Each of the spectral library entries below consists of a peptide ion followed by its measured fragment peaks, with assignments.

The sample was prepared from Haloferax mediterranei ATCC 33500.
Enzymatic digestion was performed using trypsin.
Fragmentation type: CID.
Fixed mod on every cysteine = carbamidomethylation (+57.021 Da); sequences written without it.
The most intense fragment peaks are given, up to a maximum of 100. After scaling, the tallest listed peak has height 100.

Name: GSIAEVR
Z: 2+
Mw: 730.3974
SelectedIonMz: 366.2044
mz_values: [69.070, 70.726, 84.043, 85.980, 86.096, 87.057, 105.056, 106.048, 117.066, 120.999, 127.049, 129.099, 136.076, 145.060, 147.110, 155.117, 157.126, 159.983, 173.130, 175.118, 185.125, 186.120, 189.089, 195.123, 201.119, 205.091, 230.151, 240.138, 246.185, 247.179, 248.146, 248.192, 258.143, 258.226, 261.952, 264.991, 267.116, 269.119, 272.152, 274.184, 276.167, 283.907, 294.179, 299.113, 299.866, 301.857, 304.159, 306.828, 306.852, 316.070, 320.575, 321.121, 323.355, 324.966, 329.178, 330.892, 335.180, 336.701, 336.882, 339.192, 342.171, 357.196, 358.848, 361.464, 368.222, 369.140, 376.207, 390.820, 403.237, 404.227, 434.238, 434.683, 445.250, 458.207, 474.265, 474.355, 474.558, 485.181, 492.131, 499.961, 513.256, 515.336, 523.208, 531.625, 534.227, 556.185, 587.340, 595.320, 596.313, 597.306, 599.287, 601.296]
intensity_values: [5, 2, 5, 2, 100, 9, 4, 19, 13, 4, 14, 7, 5, 17, 7, 5, 10, 4, 16, 8, 6, 14, 4, 2, 2, 10, 14, 17, 5, 4, 3, 8, 16, 4, 7, 3, 13, 5, 5, 21, 6, 10, 45, 3, 6, 5, 5, 6, 8, 3, 6, 2, 1, 9, 8, 3, 4, 13, 12, 5, 4, 21, 2, 2, 1, 6, 3, 10, 31, 6, 3, 5, 7, 3, 71, 1, 2, 6, 4, 3, 4, 4, 1, 5, 1, 7, 33, 3, 3, 9, 1, 6]
annotation: [null, null, "immonium E-H2O", null, "immonium L/I", null, null, null, "a(2)", null, "b(2)-H2O", null, null, "b(2)", null, null, null, null, null, "y(1)", null, null, null, null, null, null, "a(3)", "b(3)-H2O", null, null, null, null, "b(3)", null, null, null, null, null, null, "y(2)", null, null, "y(5)^2+", null, null, null, null, null, null, null, null, null, null, null, "b(4)", null, null, null, null, null, null, "parent-H2O^2+", null, null, null, null, null, null, "y(3)", null, null, null, null, null, "y(4)", null, null, null, null, null, null, null, null, null, null, null, "y(5)", null, null, null, null, null]
Chance of being right: 90%

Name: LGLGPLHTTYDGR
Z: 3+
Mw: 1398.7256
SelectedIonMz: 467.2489
mz_values: [70.065, 74.057, 86.096, 100.049, 110.071, 116.067, 120.080, 121.086, 127.083, 143.116, 155.081, 171.111, 175.104, 195.145, 210.020, 229.139, 232.139, 233.163, 236.159, 261.160, 265.990, 284.194, 296.195, 300.642, 337.664, 341.210, 353.843, 354.172, 368.652, 377.228, 389.857, 404.539, 405.227, 409.115, 410.545, 412.447, 416.684, 425.196, 425.689, 429.543, 438.100, 461.252, 461.578, 462.247, 476.226, 477.100, 506.310, 510.222, 518.291, 521.260, 530.264, 530.754, 532.290, 541.258, 541.928, 550.254, 558.774, 577.282, 606.261, 606.804, 611.268, 612.278, 615.308, 641.333, 643.827, 674.325, 712.329, 713.323, 849.365, 885.396, 1055.490]
intensity_values: [7, 1, 100, 1, 4, 1, 9, 1, 2, 8, 2, 15, 3, 1, 1, 1, 16, 16, 1, 7, 2, 3, 2, 2, 14, 1, 2, 3, 1, 1, 1, 2, 1, 2, 13, 2, 3, 5, 3, 2, 3, 2, 2, 5, 1, 2, 1, 2, 1, 3, 9, 5, 1, 2, 1, 1, 26, 1, 2, 2, 1, 1, 21, 2, 31, 15, 5, 1, 2, 2, 2]
annotation: ["immonium P", null, "immonium L/I", null, "immonium H", null, null, null, null, "a(2)", "internal GP", "b(2)", null, null, null, null, "y(2)", null, null, null, null, "b(3)", null, null, null, null, null, null, null, null, null, null, null, null, "y(11)^3+", null, "y(7)-NH3^2+", "y(7)^2+", null, null, null, "parent-H2O^3+", "parent-NH3^3+", null, null, null, null, "y(4)", "b(10)-H2O^2+", "y(9)-H2O^2+", "y(9)^2+", null, null, null, null, "y(10)-NH3^2+", "y(10)^2+", null, null, "y(11)-NH3^2+", "y(5)", null, "y(11)^2+", null, "y(12)^2+", null, "y(6)", null, null, null, null]
Chance of being right: 99%

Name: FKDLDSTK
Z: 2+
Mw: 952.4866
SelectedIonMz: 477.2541
mz_values: [64.205, 80.946, 84.081, 120.080, 120.120, 129.101, 129.146, 130.102, 131.077, 145.060, 147.114, 182.030, 184.013, 210.021, 226.121, 227.110, 234.003, 238.018, 238.057, 266.896, 272.114, 273.558, 276.169, 279.251, 303.116, 303.209, 313.552, 335.192, 343.966, 344.246, 348.905, 348.924, 359.149, 369.125, 369.176, 385.797, 386.816, 403.700, 405.195, 412.958, 416.753, 418.819, 430.847, 431.117, 436.881, 447.221, 448.193, 455.216, 459.025, 462.144, 462.249, 467.741, 469.163, 469.202, 479.160, 489.272, 497.150, 497.196, 505.492, 514.255, 515.670, 536.329, 544.216, 551.243, 563.290, 594.300, 619.292, 620.307, 643.274, 656.260, 660.319, 666.353, 666.773, 678.215, 678.322, 678.396, 684.528, 692.268, 788.399, 806.416, 810.375, 826.394, 849.391, 1601.255, 1619.826]
intensity_values: [3, 10, 18, 44, 1, 100, 2, 23, 2, 19, 16, 7, 5, 8, 4, 11, 17, 16, 2, 5, 13, 1, 15, 3, 4, 13, 3, 10, 3, 11, 9, 3, 3, 5, 11, 2, 3, 4, 10, 7, 2, 5, 6, 2, 11, 3, 3, 14, 6, 44, 2, 9, 6, 14, 6, 12, 14, 2, 1, 13, 4, 2, 5, 7, 10, 9, 9, 2, 8, 2, 11, 4, 8, 10, 50, 2, 2, 2, 3, 9, 7, 4, 6, 2, 6]
annotation: [null, null, "immonium K-NH3", "immonium F", null, "y(1)-H2O", null, null, null, null, "y(1)", null, null, null, null, null, null, null, null, null, null, null, "b(2)", null, null, null, null, "y(3)", null, null, null, null, null, null, null, null, null, null, null, null, null, null, null, null, null, null, null, null, null, null, null, null, null, null, null, null, null, null, null, null, null, null, null, null, null, null, null, null, null, null, "y(6)-H2O", null, null, null, "y(6)", null, null, null, null, "y(7)", null, null, null, null, null]
Chance of being right: 85%

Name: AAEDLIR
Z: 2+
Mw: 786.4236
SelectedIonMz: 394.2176
mz_values: [72.081, 86.096, 102.054, 110.067, 115.086, 116.086, 120.078, 135.003, 137.075, 143.081, 144.066, 157.135, 171.069, 175.117, 177.099, 201.087, 213.037, 216.556, 229.116, 230.129, 230.436, 234.018, 235.194, 239.972, 244.132, 245.094, 246.156, 261.157, 272.126, 272.948, 273.074, 274.052, 284.626, 284.967, 288.200, 323.186, 324.146, 325.939, 347.447, 348.956, 352.832, 352.986, 353.116, 356.688, 358.698, 358.764, 372.611, 375.977, 376.835, 384.855, 385.194, 385.227, 385.701, 386.172, 386.755, 388.462, 401.292, 404.012, 407.164, 417.222, 425.242, 433.691, 453.232, 466.238, 500.226, 507.213, 516.311, 518.222, 529.227, 575.321, 586.336, 605.342, 617.335, 627.342, 628.326, 639.294, 645.356, 647.367, 655.337, 671.339, 698.361, 698.418, 716.390, 775.311, 853.355, 979.458, 1205.053]
intensity_values: [4, 9, 19, 6, 34, 6, 6, 4, 6, 100, 2, 4, 2, 22, 2, 13, 3, 10, 5, 3, 2, 2, 1, 6, 11, 6, 9, 5, 7, 9, 8, 20, 3, 5, 10, 7, 3, 5, 3, 1, 2, 4, 10, 11, 24, 1, 4, 6, 3, 1, 5, 7, 12, 11, 1, 2, 7, 10, 4, 2, 2, 5, 10, 1, 12, 8, 22, 1, 2, 3, 3, 8, 2, 10, 4, 4, 89, 1, 3, 1, 10, 1, 21, 4, 1, 2, 2]
annotation: [null, "immonium L/I", "immonium E", null, "a(2)", null, null, null, null, "b(2)", null, null, null, "y(1)", null, "internal AE", null, null, "internal DL", null, null, null, null, null, "a(3)", null, null, null, "b(3)", null, null, null, null, null, "y(2)", "y(5)^2+", null, null, null, null, null, null, null, null, "y(6)^2+", null, null, null, null, null, null, null, "parent-NH3^2+", null, null, null, "y(3)", null, null, null, null, null, null, null, "b(5)", null, "y(4)", null, null, null, null, null, null, "y(5)-H2O", "y(5)-NH3", null, "y(5)", null, null, null, null, null, "y(6)", null, null, null, null]
Chance of being right: 99%